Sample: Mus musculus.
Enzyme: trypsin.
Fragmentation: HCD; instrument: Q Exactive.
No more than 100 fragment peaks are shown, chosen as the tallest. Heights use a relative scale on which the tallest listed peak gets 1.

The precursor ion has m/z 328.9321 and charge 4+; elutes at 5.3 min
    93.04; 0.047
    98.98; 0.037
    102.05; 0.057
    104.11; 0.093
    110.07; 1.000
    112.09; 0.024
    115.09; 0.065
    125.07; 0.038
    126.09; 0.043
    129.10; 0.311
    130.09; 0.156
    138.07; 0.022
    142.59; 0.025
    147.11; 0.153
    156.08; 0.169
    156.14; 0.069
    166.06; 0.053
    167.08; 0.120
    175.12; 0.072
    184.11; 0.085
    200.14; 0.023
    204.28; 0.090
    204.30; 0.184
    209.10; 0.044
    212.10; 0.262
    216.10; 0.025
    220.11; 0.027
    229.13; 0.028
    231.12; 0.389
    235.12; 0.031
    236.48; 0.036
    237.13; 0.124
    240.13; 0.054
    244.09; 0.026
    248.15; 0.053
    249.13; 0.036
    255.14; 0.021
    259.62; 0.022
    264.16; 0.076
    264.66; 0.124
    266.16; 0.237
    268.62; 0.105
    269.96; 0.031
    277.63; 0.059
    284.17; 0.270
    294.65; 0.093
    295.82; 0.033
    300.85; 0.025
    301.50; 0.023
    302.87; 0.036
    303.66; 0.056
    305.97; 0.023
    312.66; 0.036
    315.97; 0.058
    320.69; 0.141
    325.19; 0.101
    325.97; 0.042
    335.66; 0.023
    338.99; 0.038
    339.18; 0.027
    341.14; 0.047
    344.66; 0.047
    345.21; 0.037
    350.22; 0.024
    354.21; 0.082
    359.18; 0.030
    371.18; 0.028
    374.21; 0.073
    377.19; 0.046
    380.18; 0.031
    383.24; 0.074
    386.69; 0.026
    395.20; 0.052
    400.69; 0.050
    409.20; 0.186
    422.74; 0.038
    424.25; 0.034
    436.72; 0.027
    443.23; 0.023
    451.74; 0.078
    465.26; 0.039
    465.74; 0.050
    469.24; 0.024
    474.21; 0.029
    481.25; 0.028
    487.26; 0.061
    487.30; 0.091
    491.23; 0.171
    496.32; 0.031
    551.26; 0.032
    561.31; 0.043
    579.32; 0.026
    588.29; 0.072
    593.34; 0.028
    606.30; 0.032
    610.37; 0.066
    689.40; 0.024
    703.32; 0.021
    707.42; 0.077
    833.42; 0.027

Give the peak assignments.
mz,ion
147.11,y1 +K
284.17,y2 +H
142.59,y2^2
383.24,y3 +V
496.32,y4 +L
610.37,y5 +N
707.42,y6 +P
354.21,y6^2
236.48,y6^3
422.74,y7^2 +H
212.10,b2 +PN
341.14,b3 +E
469.24,b4 +K
606.30,b5 +H
235.12,b6^3 +P
409.20,b7^2 +N
465.74,b8^2 +L
129.10,y1-H2O
130.09,y1-NH3
266.16,y2-H2O
593.34,y5-NH3
588.29,b5-H2O
294.65,b5-H2O^2
400.69,b7-NH3^2
184.11,a2
325.19,int. PNL
350.22,int. LVH
377.19,int. EKH-H2O
395.20,int. EKH
424.25,int. PNLV
561.31,int. PNLVH
102.05,E immonium
110.07,H immonium

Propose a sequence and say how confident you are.
PNEKHPNLVHK [firm, 99%]